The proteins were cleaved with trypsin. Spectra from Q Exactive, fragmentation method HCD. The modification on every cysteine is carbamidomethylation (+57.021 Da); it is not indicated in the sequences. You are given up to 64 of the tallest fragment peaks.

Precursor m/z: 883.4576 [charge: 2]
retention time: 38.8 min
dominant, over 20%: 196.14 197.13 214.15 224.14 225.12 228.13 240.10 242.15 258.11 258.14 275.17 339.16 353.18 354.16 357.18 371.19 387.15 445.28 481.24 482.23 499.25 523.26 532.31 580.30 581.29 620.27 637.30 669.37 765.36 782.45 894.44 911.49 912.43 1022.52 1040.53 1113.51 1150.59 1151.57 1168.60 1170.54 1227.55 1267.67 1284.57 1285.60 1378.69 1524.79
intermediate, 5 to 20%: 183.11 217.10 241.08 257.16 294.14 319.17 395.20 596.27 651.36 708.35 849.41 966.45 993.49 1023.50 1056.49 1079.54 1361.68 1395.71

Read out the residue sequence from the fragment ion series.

In neutral form, the 2+ precursor at m/z 883.4576 has a mass of 1764.901 Da.

y series from the C-terminal end, starting value H2O + H+ (19.018):
y2 275.17: +256.15 = a gap that may be K + Q (this step gives no order)
y4 445.28: +170.11 = a gap that may be A + V, or G + L/I (this step gives no order)
y5 532.31: +87.03 = S
y6 669.37: +137.06 = H
y7 782.45: +113.08 = L/I
y8 911.49: +129.04 = E
y9 1040.53: +129.04 = E
y10 1168.60: +128.07 = Q
y11 1267.67: +99.07 = V
y12 1395.71: +128.04 = Q
Last y ion to MH+: 370.20 = an open gap

The b series goes from the N-terminus, and its starting value is a proton (1.007):
b2 242.15: +241.14 = a gap that may be L/I + Q (this step gives no order)
b3 371.19: +129.04 = E
b4 499.25: +128.06 = Q

From these steps alone: [gap 241.14]EQVQEELHS[gap 170.11][gap 256.15]. Each L may be isoleucine.

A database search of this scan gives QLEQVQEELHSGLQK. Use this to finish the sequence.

241.14: QL, 241.143 by calculation
170.11: GL, 170.106 by calculation
256.15: QK, 256.154 by calculation
Its calculated mass is 1764.901 Da, and the precursor gives 1764.901.

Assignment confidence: 99%
Peak identities: a2+ (214.15) | b2-H2O+ (224.14) | b2-NH3+ (225.12) | internal-QV (228.13) | internal-EQ-H2O (240.10) | b2+ (242.15) | y2-H2O+ (257.16) | internal-EQ (258.11) | y2-NH3+ (258.14) | y2+ (275.17) | internal-EQV-H2O (339.16) | b3-H2O+ (353.18) | b3-NH3+ (354.16) | internal-EQV (357.18) | b3+ (371.19) | internal-QEE (387.15) | internal-LHSG (395.20) | y4+ (445.28) | b4-H2O+ (481.24) | b4-NH3+ (482.23) | b4+ (499.25) | y5+ (532.31) | b5-NH3+ (581.29) | y6-H2O+ (651.36) | y6+ (669.37) | y7+ (782.45) | y8+ (911.49) | b8-H2O+ (966.45) | y9-H2O+ (1022.52) | y9-NH3+ (1023.50) | y9+ (1040.53) | b9-H2O+ (1079.54) | y10-H2O+ (1150.59) | y10-NH3+ (1151.57) | y10+ (1168.60) | y11+ (1267.67) | y12-NH3+ (1378.69) | y12+ (1395.71)
Likely co-fragmented peptide: FSSCGGGGGSFGAGGGFGSR, 2+, precursor 883.37. Ions: y3+ (319.17) | y5+ (523.26) | y7+ (637.30) | y9+ (765.36) | y10+ (912.43) | y12+ (1056.49) | y13+ (1113.51) | y15+ (1227.55) | y16+ (1284.57)